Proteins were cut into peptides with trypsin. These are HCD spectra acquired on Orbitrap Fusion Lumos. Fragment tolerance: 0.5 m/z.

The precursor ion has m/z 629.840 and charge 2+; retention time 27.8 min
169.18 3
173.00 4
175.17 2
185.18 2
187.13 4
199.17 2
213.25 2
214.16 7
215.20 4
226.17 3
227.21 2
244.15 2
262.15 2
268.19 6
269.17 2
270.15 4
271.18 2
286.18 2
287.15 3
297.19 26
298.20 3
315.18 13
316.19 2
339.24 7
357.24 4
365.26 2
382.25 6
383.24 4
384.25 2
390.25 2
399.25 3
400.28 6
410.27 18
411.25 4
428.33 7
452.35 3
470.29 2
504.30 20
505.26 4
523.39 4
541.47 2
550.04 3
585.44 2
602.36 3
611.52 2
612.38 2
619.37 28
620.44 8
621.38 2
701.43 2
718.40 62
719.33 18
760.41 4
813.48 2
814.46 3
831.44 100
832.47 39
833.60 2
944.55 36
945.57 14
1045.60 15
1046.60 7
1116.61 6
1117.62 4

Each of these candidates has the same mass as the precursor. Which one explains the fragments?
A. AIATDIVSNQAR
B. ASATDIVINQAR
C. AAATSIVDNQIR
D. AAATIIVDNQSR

D. Matches among the b and y ions: 4 for A, 2 for B, 7 for C and 15 for D.

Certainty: 99%
Fragment annotation: 831.44 = y_7+, 718.40 = y_6+, 832.47 = y_7+ 13C, 944.55 = y_8+, 619.37 = y_5+, 297.19 = b_4-H2O+, 504.30 = y_4+, 719.33 = y_6+ 13C, 410.27 = b_5-H2O+, 1045.60 = y_9+, 945.57 = y_8+ 13C, 315.18 = b_4+, 620.44 = y_5+ 13C, 1046.60 = y_9+ 13C, 428.33 = b_5+, 214.16 = b_3+, 1116.61 = y_10+, 400.28 = a_5+, 505.26 = y_4+ 13C, 1117.62 = y_10+ 13C, 602.36 = y_5-NH3+, 814.46 = y_7-NH3+, 287.15 = a_4+, 701.43 = y_6-NH3+, 175.17 = y_1+, 262.15 = y_2+, 244.15 = y_2-H2O+, 390.25 = y_3+, 813.48 = y_7-H2O+